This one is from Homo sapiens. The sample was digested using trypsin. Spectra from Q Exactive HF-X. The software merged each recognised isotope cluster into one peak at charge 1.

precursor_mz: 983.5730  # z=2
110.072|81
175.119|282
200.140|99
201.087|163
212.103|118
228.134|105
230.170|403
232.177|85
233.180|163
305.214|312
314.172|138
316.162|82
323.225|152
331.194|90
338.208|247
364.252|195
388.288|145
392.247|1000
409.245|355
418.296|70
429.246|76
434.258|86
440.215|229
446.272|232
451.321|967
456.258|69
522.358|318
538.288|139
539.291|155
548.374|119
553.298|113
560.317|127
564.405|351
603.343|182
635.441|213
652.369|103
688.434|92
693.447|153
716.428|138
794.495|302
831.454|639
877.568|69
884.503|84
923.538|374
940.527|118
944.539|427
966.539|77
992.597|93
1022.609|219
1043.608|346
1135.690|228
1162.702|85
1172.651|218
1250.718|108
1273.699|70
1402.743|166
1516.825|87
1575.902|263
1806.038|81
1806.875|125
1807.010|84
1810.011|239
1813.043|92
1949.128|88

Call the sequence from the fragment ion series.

For precursor m/z 983.5730 and charge 2+: neutral mass 1965.131 Da.

y ions: C-terminus first, starting mass water plus a proton (19.018):
y1 451.321: +432.303 = K(+304.21)
y2 564.405: +113.084 = L/I
y3 693.447: +129.042 = E
y4 794.495: +101.048 = T
y5 923.538: +129.043 = E
y6 1022.609: +99.071 = V
y7 1135.690: +113.081 = L/I
y8 1250.718: +115.028 = D
Last y -> MH+ (whole peptide): 715.42 = a stretch that the mass alone does not identify

Take a proton (1.007) as the start and read the b series from the N-terminus:
b1 392.247: +391.240 = S with the terminal +304.21
b3 603.343: +211.096 = a gap (could be N + P, in either order)
b4 716.428: +113.085 = L/I
b5 831.454: +115.026 = D
b6 944.539: +113.085 = L/I
b7 1043.608: +99.069 = V
b8 1172.651: +129.043 = E
b9 1273.699: +101.048 = T
b10 1402.743: +129.044 = E
Step from the last b ion to MH+ less water: 545.39 = a gap (could be K(+304.21) + L/I, in either order)

That gives (+304.21)-S[211.096 Da]LDLVETELK(+304.21); these steps do not settle the rest. Leu and Ile weigh the same, so both are written L.

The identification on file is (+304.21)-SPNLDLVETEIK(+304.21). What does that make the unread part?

211.096 = PN (calculated 211.096)
Whole peptide: calculated 1965.128 Da, measured 1965.131.

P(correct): 99%
Peaks accounted for: 451.321 is y1, 564.405 is y2, 693.447 is y3, 794.495 is y4, 923.538 is y5, 1022.609 is y6, 1135.690 is y7, 1250.718 is y8, 392.247 is b1, 603.343 is b3, 716.428 is b4, 831.454 is b5, 944.539 is b6, 1043.608 is b7, 1172.651 is b8, 1273.699 is b9, 1402.743 is b10, 364.252 is a1, 688.434 is a4, 200.140 is internal NL-CO, 212.103 is internal PN, 228.134 is internal NL, 440.215 is internal PNLD, 553.298 is internal PNLDL, 652.369 is internal PNLDLV, 305.214 is tag ion